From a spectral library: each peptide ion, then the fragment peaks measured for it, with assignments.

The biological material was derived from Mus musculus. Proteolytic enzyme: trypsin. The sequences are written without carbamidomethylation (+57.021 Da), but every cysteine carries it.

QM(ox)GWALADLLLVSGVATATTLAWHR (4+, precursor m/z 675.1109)
<peak mz="110.071" i="14"/> = imm. H
<peak mz="120.081" i="34"/>
<peak mz="129.102" i="29"/>
<peak mz="136.075" i="25"/>
<peak mz="159.091" i="11"/> = imm. W
<peak mz="175.119" i="38"/> = y1
<peak mz="185.164" i="31"/> = internal LV-CO
<peak mz="199.180" i="17"/> = internal LL-CO
<peak mz="201.122" i="11"/>
<peak mz="213.160" i="15"/> = internal LV
<peak mz="226.117" i="21"/> = internal VSG-H2O
<peak mz="227.174" i="16"/> = internal LL
<peak mz="244.129" i="36"/> = internal VSG
<peak mz="300.154" i="17"/> = internal LAD
<peak mz="312.178" i="23"/> = y2
<peak mz="315.165" i="22"/> = internal SGVA
<peak mz="315.203" i="22"/>
<peak mz="343.195" i="10"/> = internal VSGV
<peak mz="357.213" i="11"/> = internal LVSG
<peak mz="387.684" i="10"/>
<peak mz="398.200" i="13"/>
<peak mz="445.197" i="15"/>
<peak mz="474.178" i="11"/>
<peak mz="498.257" i="36"/> = y3
<peak mz="501.738" i="29"/>
<peak mz="502.173" i="17"/> = b4-NH3
<peak mz="528.783" i="18"/> = y9++
<peak mz="532.276" i="9"/>
<peak mz="558.281" i="16"/>
<peak mz="564.301" i="20"/> = y10++
<peak mz="569.291" i="34"/> = y4
<peak mz="572.820" i="10"/>
<peak mz="573.214" i="31"/> = b5-NH3
<peak mz="590.234" i="34"/> = b5
<peak mz="598.181" i="10"/>
<peak mz="608.338" i="24"/>
<peak mz="642.341" i="19"/> = y12++
<peak mz="657.868" i="14"/>
<peak mz="676.855" i="16"/> = y13-H2O++
<peak mz="682.379" i="24"/> = y5
<peak mz="685.861" i="47"/> = y13++
<peak mz="693.388" i="9"/>
<peak mz="703.318" i="23"/> = b6
<peak mz="726.391" i="10"/> = y14-H2O++
<peak mz="735.393" i="40"/> = y14++
<peak mz="753.427" i="12"/>
<peak mz="757.328" i="10"/> = b7-NH3
<peak mz="783.425" i="42"/> = y6
<peak mz="791.941" i="21"/> = y15++
<peak mz="848.469" i="10"/> = y16++
<peak mz="871.378" i="22"/> = b8-H2O
<peak mz="872.364" i="15"/> = b8-NH3
<peak mz="884.474" i="81"/> = y7
<peak mz="889.384" i="100"/> = b8
<peak mz="938.476" i="10"/> = y8-NH3
<peak mz="955.509" i="66"/> = y8
<peak mz="974.478" i="9"/> = a9
<peak mz="984.453" i="13"/> = b9-H2O
<peak mz="1002.470" i="51"/> = b9
<peak mz="1056.554" i="76"/> = y9
<peak mz="1115.550" i="15"/> = b10
<peak mz="1127.592" i="88"/> = y10
<peak mz="1370.696" i="22"/> = y13
<peak mz="1371.718" i="12"/>
Match confidence: confident

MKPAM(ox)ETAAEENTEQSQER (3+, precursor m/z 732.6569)
<peak mz="101.071" i="4"/> = imm. Q
<peak mz="102.055" i="26"/> = imm. E
<peak mz="104.053" i="8"/> = imm. M
<peak mz="129.102" i="100"/>
<peak mz="138.055" i="6"/>
<peak mz="169.097" i="5"/> = internal PA
<peak mz="175.119" i="23"/> = y1
<peak mz="201.087" i="11"/> = internal AE
<peak mz="204.086" i="5"/>
<peak mz="210.025" i="9"/>
<peak mz="213.086" i="5"/> = internal ET-H2O
<peak mz="215.121" i="5"/>
<peak mz="216.097" i="8"/> = internal NT
<peak mz="226.081" i="5"/>
<peak mz="231.098" i="5"/> = internal ET
<peak mz="241.081" i="6"/> = internal EE-H2O
<peak mz="259.092" i="5"/> = internal EE
<peak mz="260.143" i="18"/> = b2
<peak mz="277.086" i="4"/> = internal M(ox)E
<peak mz="304.161" i="17"/> = y2
<peak mz="315.152" i="4"/> = y5-H2O++
<peak mz="316.131" i="10"/> = internal PAM(ox)
<peak mz="327.128" i="6"/>
<peak mz="432.220" i="13"/> = y3
<peak mz="445.175" i="16"/> = internal PAM(ox)E
<peak mz="487.220" i="6"/> = y8-H2O++
<peak mz="487.713" i="9"/> = y8-NH3++
<peak mz="519.252" i="57"/> = y4
<peak mz="528.214" i="6"/>
<peak mz="546.224" i="8"/> = internal PAM(ox)ET
<peak mz="599.247" i="8"/>
<peak mz="617.259" i="13"/> = internal PAM(ox)ETA
<peak mz="629.301" i="9"/> = y5-H2O
<peak mz="630.285" i="14"/> = y5-NH3
<peak mz="634.939" i="4"/>
<peak mz="647.310" i="73"/> = y5
<peak mz="669.360" i="15"/>
<peak mz="670.281" i="5"/>
<peak mz="688.296" i="13"/>
<peak mz="701.804" i="5"/> = b13-H2O++
<peak mz="758.341" i="9"/> = y6-H2O
<peak mz="759.332" i="6"/> = y6-NH3
<peak mz="776.352" i="61"/> = y6
<peak mz="805.359" i="6"/> = b7
<peak mz="817.343" i="12"/>
<peak mz="859.393" i="5"/> = y7-H2O
<peak mz="876.398" i="16"/> = b8
<peak mz="877.399" i="41"/> = y7
<peak mz="883.418" i="4"/>
<peak mz="928.401" i="4"/>
<peak mz="946.388" i="6"/>
<peak mz="947.430" i="23"/> = b9
<peak mz="973.437" i="9"/> = y8-H2O
<peak mz="974.419" i="20"/> = y8-NH3
<peak mz="991.443" i="32"/> = y8
<peak mz="1012.463" i="5"/>
<peak mz="1076.473" i="19"/> = b10
<peak mz="1102.480" i="8"/> = y9-H2O
<peak mz="1103.465" i="14"/> = y9-NH3
<peak mz="1120.497" i="15"/> = y9
<peak mz="1205.523" i="11"/> = b11
<peak mz="1232.496" i="8"/> = y10-NH3
<peak mz="1249.520" i="4"/> = y10
<peak mz="1320.568" i="6"/> = y11
Match confidence: probable